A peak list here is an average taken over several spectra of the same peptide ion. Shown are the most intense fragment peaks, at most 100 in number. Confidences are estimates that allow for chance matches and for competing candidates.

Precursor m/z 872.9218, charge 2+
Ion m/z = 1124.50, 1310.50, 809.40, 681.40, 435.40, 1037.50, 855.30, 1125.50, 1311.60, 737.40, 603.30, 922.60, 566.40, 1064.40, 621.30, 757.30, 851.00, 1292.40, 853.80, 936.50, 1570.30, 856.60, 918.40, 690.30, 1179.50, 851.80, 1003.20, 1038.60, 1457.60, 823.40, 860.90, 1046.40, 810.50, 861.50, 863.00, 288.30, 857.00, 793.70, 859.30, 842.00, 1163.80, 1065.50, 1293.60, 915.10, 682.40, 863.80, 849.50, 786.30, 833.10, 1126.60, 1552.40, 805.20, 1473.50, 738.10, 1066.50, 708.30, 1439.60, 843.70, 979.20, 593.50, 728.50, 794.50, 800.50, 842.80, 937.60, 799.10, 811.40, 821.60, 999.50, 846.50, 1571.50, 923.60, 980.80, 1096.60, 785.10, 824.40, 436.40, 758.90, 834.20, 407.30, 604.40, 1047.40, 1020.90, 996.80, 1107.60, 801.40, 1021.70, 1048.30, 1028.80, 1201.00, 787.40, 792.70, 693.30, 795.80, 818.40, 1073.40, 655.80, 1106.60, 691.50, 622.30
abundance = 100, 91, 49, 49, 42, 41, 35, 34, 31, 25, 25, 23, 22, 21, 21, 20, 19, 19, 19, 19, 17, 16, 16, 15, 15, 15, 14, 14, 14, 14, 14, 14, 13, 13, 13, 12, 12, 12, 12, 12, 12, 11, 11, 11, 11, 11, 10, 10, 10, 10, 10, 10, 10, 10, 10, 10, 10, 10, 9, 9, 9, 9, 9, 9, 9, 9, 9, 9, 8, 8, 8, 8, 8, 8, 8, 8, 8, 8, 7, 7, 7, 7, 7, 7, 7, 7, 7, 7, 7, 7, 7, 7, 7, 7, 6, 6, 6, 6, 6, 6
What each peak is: [(288.30, "y2 +LR"), (566.40, "y4 +MF"), (681.40, "y5 +D"), (809.40, "y6 +Q"), (922.60, "y7 +L"), (1037.50, "y8 +D"), (1124.50, "y9 +S"), (655.80, "y10²⁺ +W"), (1473.50, "y11 +Y"), (737.40, "y11²⁺"), (621.30, "b5"), (708.30, "b6 +S"), (823.40, "b7 +D"), (936.50, "b8 +L"), (1064.40, "b9 +Q"), (1179.50, "b10 +D"), (1457.60, "b12 +MF"), (1106.60, "y9-H2O"), (1107.60, "y9-NH3"), (603.30, "b5-H2O"), (690.30, "b6-H2O"), (805.20, "b7-H2O"), (918.40, "b8-H2O"), (1046.40, "b9-H2O"), (1439.60, "b12-H2O"), (407.30, "a4"), (435.40, "y3 or b4"), (1310.50, "y10 or b11"), (604.40, "b5-H2O iso1"), (622.30, "b5 iso1"), (682.40, "y5 iso1"), (810.50, "y6 iso1"), (824.40, "b7 iso1"), (923.60, "y7 iso1"), (937.60, "b8 iso1"), (1038.60, "y8 iso1"), (1065.50, "b9 iso1"), (1125.50, "y9 iso1")]
Proposed sequence: GTLYWSDLQDMFLR (very strong)
Calculated mass: 1743.8290 Da | Intensity explained: 55% | Protein: Transferrin receptor protein 2 (Tfr2, B2GUY2) | Organism: Rattus norvegicus

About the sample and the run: Sample from Rattus norvegicus. Fragmentation method: CID. Fragment masses are of low resolution, good to about 0.5 m/z.